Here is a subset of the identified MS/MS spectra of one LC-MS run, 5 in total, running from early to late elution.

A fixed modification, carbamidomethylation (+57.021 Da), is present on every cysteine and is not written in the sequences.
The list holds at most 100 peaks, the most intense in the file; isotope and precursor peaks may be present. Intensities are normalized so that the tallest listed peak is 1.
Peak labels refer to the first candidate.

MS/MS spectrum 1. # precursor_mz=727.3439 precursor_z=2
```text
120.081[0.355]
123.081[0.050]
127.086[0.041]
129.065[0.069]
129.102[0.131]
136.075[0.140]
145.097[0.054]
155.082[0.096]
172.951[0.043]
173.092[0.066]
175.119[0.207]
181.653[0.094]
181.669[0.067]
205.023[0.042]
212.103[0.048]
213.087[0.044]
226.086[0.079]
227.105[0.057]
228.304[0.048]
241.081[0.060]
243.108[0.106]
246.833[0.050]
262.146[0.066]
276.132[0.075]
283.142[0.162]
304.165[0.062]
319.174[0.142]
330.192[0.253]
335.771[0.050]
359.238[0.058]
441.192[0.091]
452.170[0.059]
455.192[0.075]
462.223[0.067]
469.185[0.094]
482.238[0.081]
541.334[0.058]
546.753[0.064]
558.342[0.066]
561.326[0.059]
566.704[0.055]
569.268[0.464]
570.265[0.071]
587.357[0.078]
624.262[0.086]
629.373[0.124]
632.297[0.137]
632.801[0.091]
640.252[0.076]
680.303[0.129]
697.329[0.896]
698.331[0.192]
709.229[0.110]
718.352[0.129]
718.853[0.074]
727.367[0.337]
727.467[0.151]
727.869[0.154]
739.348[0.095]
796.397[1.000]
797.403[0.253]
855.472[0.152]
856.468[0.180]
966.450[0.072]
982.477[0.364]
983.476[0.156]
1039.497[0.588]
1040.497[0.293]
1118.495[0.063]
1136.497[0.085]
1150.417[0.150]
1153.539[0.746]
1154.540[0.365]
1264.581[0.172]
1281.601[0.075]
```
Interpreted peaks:
| m/z | ion |
|---|---|
| 136.075 | Imm-Y |
| 145.097 | a2 |
| 155.082 | b2-H2O |
| 173.092 | b2 |
| 175.119 | y1 |
| 243.108 | internal-QN |
| 283.142 | b3-H2O |
| 319.174 | y3 |
| 455.192 | b5-NH3 |
| 482.238 | y4 |
| 569.268 | y5 |
| 632.297 | y11-H2O++ |
| 632.801 | y11-H2O++ isotope |
| 680.303 | y6-NH3 |
| 697.329 | y6 |
| 698.331 | y6 isotope |
| 739.348 | b7-H2O |
| 796.397 | y7 |
| 797.403 | y7 isotope |
| 982.477 | y8 |
| 983.476 | y8 isotope |
| 1039.497 | y9 |
| 1040.497 | y9 isotope |
| 1118.495 | b10-NH3 |
| 1153.539 | y10 |
| 1154.540 | y10 isotope |
| 1264.581 | y11-NH3 |
| 1281.601 | y11 |
Interpretation: ATQNGWVQSYGSR
Est. probability: 0.99
Elemental formula: C62H92N20O21
Error: -0.9 ppm
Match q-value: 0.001
Observed mass: 1452.673 Da
Peptide ends: one end was not made by the enzyme

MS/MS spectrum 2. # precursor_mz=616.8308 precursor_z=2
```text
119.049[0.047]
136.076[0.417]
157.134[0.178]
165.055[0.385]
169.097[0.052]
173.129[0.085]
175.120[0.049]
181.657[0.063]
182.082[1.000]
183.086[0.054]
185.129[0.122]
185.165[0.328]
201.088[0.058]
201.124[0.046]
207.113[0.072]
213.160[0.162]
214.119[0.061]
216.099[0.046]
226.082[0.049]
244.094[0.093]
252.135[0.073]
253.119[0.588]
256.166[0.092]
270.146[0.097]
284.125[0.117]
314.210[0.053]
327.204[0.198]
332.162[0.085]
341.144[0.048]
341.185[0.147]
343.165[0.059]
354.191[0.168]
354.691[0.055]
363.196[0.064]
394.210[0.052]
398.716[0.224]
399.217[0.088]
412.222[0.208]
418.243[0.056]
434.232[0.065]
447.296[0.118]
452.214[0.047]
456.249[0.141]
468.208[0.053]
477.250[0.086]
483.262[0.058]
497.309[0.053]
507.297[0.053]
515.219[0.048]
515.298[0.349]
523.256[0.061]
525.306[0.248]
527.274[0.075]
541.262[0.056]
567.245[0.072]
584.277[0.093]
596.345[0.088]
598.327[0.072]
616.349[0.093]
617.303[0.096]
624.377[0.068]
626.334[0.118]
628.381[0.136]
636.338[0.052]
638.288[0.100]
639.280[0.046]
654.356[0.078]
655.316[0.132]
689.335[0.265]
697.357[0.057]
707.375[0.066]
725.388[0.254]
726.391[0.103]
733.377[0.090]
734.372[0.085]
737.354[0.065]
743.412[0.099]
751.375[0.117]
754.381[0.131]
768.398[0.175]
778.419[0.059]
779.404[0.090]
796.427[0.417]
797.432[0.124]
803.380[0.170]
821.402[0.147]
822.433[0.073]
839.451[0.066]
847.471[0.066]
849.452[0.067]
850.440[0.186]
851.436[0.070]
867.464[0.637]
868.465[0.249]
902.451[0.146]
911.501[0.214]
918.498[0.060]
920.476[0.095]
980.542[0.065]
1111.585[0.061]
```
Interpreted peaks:
| m/z | ion |
|---|---|
| 136.076 | Imm-Y |
| 182.082 | y1 |
| 183.086 | y1 isotope |
| 185.165 | a2 |
| 213.160 | b2 |
| 214.119 | internal-AAA |
| 252.135 | internal-PTA-H2O |
| 253.119 | y2 |
| 256.166 | internal-AAL |
| 270.146 | internal-PTA |
| 327.204 | b3 |
| 341.185 | internal-PTAA |
| 343.165 | internal-VNE |
| 412.222 | internal-PTAAA |
| 456.249 | b4 |
| 525.306 | internal-PTAAAL |
| 636.338 | b6-H2O |
| 654.356 | b6 |
| 707.375 | b7-H2O |
| 725.388 | b7 |
| 726.391 | b7 isotope |
| 778.419 | b8-H2O |
| 779.404 | b8-NH3 |
| 796.427 | b8 |
| 797.432 | b8 isotope |
| 849.452 | b9-H2O |
| 850.440 | b9-NH3 |
| 851.436 | b9-NH3 isotope |
| 867.464 | b9 |
| 868.465 | b9 isotope |
| 980.542 | b10 |
Interpretation: IVNEPTAAALAY
Est. probability: 0.99
Elemental formula: C56H89N13O18
Error: +1.8 ppm
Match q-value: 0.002
Observed mass: 1231.647 Da
Peptide ends: one end was not made by the enzyme

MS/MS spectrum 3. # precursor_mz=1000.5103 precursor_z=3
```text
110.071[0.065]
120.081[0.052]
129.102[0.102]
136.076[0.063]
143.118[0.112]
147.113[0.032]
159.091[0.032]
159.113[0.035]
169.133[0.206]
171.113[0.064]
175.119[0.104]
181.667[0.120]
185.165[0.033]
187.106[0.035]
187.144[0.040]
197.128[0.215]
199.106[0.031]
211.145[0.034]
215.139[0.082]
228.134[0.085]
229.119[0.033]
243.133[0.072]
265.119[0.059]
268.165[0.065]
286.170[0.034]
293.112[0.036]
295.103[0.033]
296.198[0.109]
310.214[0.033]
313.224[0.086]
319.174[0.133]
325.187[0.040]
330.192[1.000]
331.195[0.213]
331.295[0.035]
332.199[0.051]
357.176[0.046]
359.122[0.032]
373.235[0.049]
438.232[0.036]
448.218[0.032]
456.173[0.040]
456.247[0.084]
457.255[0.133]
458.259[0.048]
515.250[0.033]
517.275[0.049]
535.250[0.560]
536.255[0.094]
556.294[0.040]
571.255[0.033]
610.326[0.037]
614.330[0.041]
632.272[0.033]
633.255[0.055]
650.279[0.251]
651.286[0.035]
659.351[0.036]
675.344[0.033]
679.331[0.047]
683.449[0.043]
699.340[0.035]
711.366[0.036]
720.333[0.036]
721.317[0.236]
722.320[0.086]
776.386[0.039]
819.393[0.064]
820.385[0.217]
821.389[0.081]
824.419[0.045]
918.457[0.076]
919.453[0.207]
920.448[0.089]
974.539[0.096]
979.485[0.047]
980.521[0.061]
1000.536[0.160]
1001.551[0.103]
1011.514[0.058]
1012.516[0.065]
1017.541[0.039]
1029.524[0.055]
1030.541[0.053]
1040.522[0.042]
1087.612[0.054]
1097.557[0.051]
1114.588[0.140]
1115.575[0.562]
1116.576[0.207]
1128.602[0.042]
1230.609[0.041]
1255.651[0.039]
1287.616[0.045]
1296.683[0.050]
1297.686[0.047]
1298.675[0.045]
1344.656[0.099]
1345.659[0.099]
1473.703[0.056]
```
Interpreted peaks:
| m/z | ion |
|---|---|
| 143.118 | a2 |
| 169.133 | internal-PV-CO |
| 171.113 | b2 |
| 175.119 | y1 |
| 197.128 | internal-PV |
| 215.139 | internal-LE-CO |
| 228.134 | b3 |
| 229.119 | internal-ID |
| 243.133 | internal-LE |
| 296.198 | internal-PVV |
| 319.174 | y3 |
| 357.176 | internal-LEGG |
| 359.122 | internal-EGGD |
| 438.232 | b5-H2O |
| 448.218 | y4 |
| 456.247 | b5 |
| 535.250 | y5 |
| 536.255 | y5 isotope |
| 632.272 | y6-H2O |
| 633.255 | y6-NH3 |
| 650.279 | y6 |
| 651.286 | y6 isotope |
| 721.317 | y7 |
| 722.320 | y7 isotope |
| 820.385 | y8 |
| 821.389 | y8 isotope |
| 919.453 | y9 |
| 920.448 | y9 isotope |
| 1011.514 | b11-H2O |
| 1012.516 | b11-NH3 |
| 1029.524 | b11 |
| 1097.557 | y11-H2O |
| 1115.575 | y11 |
| 1116.576 | y11 isotope |
| 1128.602 | b12 |
| 1230.609 | y12 |
| 1287.616 | y13 |
| 1296.683 | b14-H2O |
| 1297.686 | b14-H2O isotope |
| 1344.656 | y14 |
| 1345.659 | y14 isotope |
| 1473.703 | y15 |
Interpretation: AVGIDLGTTNSVVSVLEGGDPVVVAN[Deamidated]SEGSR
Est. probability: 0.99
Elemental formula: C126H211N35O49
Error: -0.1 ppm
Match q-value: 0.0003
Observed mass: 2998.509 Da

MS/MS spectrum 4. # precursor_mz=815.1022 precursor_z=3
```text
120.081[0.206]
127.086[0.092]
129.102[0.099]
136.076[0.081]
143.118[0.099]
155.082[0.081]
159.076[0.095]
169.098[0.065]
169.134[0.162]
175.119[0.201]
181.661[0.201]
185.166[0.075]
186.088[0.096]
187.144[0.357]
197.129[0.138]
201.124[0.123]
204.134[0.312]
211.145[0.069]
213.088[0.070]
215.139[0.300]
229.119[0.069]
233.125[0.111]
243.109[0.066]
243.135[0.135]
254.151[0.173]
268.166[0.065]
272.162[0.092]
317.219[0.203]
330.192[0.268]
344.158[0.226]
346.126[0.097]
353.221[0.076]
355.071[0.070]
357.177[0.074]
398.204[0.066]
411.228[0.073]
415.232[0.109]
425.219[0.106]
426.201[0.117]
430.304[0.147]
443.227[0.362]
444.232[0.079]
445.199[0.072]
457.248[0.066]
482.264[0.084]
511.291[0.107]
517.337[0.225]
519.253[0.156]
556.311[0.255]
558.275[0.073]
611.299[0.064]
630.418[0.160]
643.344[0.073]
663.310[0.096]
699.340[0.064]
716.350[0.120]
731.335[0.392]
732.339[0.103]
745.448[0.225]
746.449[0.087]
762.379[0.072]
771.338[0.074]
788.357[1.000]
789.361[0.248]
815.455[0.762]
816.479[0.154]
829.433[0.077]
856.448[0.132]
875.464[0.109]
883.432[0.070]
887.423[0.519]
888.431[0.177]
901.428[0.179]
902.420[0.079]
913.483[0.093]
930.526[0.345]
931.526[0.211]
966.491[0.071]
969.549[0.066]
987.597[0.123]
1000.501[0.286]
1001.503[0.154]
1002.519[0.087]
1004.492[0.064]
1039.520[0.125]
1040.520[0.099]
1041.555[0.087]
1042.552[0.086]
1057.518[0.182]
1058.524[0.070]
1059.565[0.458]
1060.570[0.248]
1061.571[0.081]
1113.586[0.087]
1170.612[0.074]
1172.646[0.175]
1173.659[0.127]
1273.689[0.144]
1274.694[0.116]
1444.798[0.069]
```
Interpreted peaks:
| m/z | ion |
|---|---|
| 129.102 | y1-H2O |
| 159.076 | b2 |
| 204.134 | y2 |
| 243.109 | internal-GGQ |
| 254.151 | internal-GLT-H2O |
| 272.162 | internal-GLT |
| 317.219 | y3 |
| 344.158 | b4 |
| 346.126 | internal-SEE |
| 357.177 | internal-LEN |
| 415.232 | a5 |
| 425.219 | b5-H2O |
| 426.201 | b5-NH3 |
| 430.304 | y4 |
| 443.227 | b5 |
| 444.232 | b5 isotope |
| 457.248 | y9-NH3++ |
| 517.337 | y5 |
| 556.311 | b6 |
| 630.418 | y6 |
| 643.344 | b7 |
| 745.448 | y7 |
| 746.449 | y7 isotope |
| 883.432 | b9-H2O |
| 901.428 | b9 |
| 930.526 | y9 |
| 931.526 | y9 isotope |
| 1000.501 | b10 |
| 1001.503 | b10 isotope |
| 1039.520 | b11-H2O |
| 1040.520 | b11-H2O isotope |
| 1041.555 | y10-H2O |
| 1042.552 | y10-H2O isotope |
| 1057.518 | b11 |
| 1058.524 | b11 isotope |
| 1059.565 | y10 |
| 1060.570 | y10 isotope |
| 1061.571 | y10 2nd isotope |
| 1170.612 | b12 |
| 1172.646 | y11 |
| 1173.659 | y11 isotope |
| 1273.689 | y12 |
| 1274.694 | y12 isotope |
Interpretation: TGGQVISEEVGLTLENADLSLLGK
Est. probability: 0.99
Elemental formula: C105H179N27O39
Error: -0.2 ppm
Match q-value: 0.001
Observed mass: 2442.285 Da
Peptide ends: one end was not made by the enzyme

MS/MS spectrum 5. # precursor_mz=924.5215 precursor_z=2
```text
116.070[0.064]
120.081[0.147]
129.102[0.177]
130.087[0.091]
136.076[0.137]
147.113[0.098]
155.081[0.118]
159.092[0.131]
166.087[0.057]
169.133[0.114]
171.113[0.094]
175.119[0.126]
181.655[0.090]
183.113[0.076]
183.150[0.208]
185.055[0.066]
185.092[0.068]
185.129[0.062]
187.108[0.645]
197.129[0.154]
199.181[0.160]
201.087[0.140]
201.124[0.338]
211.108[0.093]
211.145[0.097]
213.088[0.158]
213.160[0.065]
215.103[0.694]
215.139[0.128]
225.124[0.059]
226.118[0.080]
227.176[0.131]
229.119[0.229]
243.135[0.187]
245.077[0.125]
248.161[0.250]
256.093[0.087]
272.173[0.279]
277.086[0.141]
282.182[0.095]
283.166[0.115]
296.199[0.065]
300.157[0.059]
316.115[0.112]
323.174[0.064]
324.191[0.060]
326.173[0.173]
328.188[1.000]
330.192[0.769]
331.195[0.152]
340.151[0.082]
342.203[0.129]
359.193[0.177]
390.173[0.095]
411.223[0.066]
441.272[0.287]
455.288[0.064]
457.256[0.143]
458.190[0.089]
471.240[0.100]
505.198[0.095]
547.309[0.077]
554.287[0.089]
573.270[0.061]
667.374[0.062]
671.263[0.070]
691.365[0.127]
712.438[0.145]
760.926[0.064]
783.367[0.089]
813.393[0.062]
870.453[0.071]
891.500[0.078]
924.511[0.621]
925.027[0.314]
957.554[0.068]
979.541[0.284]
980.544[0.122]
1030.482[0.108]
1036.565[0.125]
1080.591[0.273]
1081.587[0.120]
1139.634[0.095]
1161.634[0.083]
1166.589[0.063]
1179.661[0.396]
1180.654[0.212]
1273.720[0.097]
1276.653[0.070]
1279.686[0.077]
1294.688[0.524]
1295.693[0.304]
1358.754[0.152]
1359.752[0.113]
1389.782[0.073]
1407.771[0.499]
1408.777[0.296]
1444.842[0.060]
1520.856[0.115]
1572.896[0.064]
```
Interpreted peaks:
| m/z | ion |
|---|---|
| 129.102 | y1-H2O |
| 130.087 | y1-NH3 |
| 147.113 | y1 |
| 187.108 | a2 |
| 215.103 | b2 |
| 248.161 | y2 |
| 300.157 | internal-GIE |
| 328.188 | b3 |
| 359.193 | y3-H2O |
| 441.272 | b4 |
| 547.309 | y5 |
| 691.365 | b6 |
| 760.926 | y14++ |
| 957.554 | y9 |
| 1294.688 | y12 |
| 1295.693 | y12 isotope |
| 1358.754 | b13 |
| 1359.752 | b13 isotope |
| 1407.771 | y13 |
| 1408.777 | y13 isotope |
| 1520.856 | y14 |
Interpretation: DVLLLDVTPLSLGIETK plus a sodium ion in place of a proton (+21.982 Da), site not determined
Est. probability: 0.90
Observed mass: 1847.028 Da

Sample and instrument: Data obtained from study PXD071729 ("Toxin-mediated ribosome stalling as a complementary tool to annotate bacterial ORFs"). Sample from Mycobacterium tuberculosis H37Rv. The proteins were cleaved with trypsin. The experiment used Orbitrap Eclipse as its mass spectrometer.